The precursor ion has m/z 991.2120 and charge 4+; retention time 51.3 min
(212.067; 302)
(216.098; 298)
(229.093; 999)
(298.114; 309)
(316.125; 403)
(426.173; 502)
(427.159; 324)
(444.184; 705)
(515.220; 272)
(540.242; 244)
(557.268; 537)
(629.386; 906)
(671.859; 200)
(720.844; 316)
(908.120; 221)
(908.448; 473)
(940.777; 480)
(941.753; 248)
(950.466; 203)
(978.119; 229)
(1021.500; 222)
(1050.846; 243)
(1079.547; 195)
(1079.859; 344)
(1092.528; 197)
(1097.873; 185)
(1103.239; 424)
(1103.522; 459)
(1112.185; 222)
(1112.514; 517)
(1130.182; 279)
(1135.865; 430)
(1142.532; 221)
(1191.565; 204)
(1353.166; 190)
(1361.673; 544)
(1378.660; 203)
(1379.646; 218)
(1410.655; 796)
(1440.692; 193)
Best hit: NNSQIASGQNQPQAAAGSHQLSM[+15.9949]GQPHNAAGPS[+79.9663]PHTLR[+6.0201] - 90%
Modified residues: oxidation on M23, phosphorylation on S33 and a heavy SILAC label on R38 | Molecular formula: C152[13C]6H252N57O59PS | Theoretical neutral mass: 3960.8131 Da | Precursor error: +1.5 ppm | Intensity explained: 72% | Protein match: Rho GTPase-activating protein 17 (ARHGAP17, Q68EM7) | Organism: Homo sapiens | Observed mass: 3960.819 Da | Residues whose order the peaks leave open: S7-Q11, P12-A16, G17-Q25, P26-N28, G31-S33, P34-R38
Ion assignments: y5+ (629.386), y8+ +GPS[+79.9663] (950.466), y9+ +A (1021.500), y10+ +A (1092.528), y13+ +PHN (1440.692), y13++ (720.844), y22++ (1191.565), y27++ (1410.655), y27+++ (940.777), y32+++ (1112.185), y33+++ +A (1135.865), b2+ +NN (229.093), b3+ +S (316.125), b4+ +Q (444.184), b5+ +I (557.268), b11+ (1142.532), y13-H3PO4++ (671.859), y27-H3PO4++ (1361.673), y27-CH4SO++ (1378.660), b2-NH3+ (212.067), b3-H2O+ (298.114), b4-H2O+ (426.173), b4-NH3+ (427.159), b5-NH3+ (540.242), int(SQ) (216.098), y32+++ isotope (1112.514)

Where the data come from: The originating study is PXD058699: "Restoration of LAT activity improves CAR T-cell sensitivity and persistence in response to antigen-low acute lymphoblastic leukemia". Sample organism: Homo sapiens. Sample conditions: strain: Jurkat (CD22BBz CAR clone) co-incubated with NALM6; material: cells; time: 15 min co-incubation; extract: phosphopeptides (TiO2 and Fe-NTA enrichment); fraction: high pH fraction 5. The enzyme used for digestion was trypsin. Spectra were recorded on Q Exactive HF-X using HCD fragmentation.